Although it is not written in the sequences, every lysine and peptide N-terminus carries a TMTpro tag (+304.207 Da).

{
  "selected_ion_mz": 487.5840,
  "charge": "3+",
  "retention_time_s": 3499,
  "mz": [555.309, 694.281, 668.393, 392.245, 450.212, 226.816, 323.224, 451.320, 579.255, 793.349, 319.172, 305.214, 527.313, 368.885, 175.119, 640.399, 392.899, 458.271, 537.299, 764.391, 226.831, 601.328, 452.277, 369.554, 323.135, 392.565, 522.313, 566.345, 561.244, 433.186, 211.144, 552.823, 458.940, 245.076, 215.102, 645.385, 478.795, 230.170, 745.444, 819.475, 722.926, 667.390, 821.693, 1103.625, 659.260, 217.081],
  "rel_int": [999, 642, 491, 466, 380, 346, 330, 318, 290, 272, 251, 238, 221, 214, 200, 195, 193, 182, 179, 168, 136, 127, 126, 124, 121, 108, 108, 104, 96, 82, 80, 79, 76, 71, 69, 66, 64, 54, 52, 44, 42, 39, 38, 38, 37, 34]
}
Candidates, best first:
* SYIVDEMGSR (prob. 60%)
* SYIVDEM[+15.9949]GAR (prob. 40%)
Precursor neutral mass: 1459.730 Da
Interpreted peaks (best match):
175.119  y1
319.172  y3
450.212  y4
579.255  y5
694.281  y6
793.349  y7
392.245  b1
555.309  b2
668.393  b3
433.186  y4-NH3
561.244  y5-H2O
537.299  b2-H2O
527.313  a2
640.399  a3
215.102  int(VD)
217.081  int(DE-CO)
245.076  int(DE)
305.214  intact tag

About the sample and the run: The enzyme used for digestion was trypsin. Note that the instrument was Orbitrap Fusion Lumos.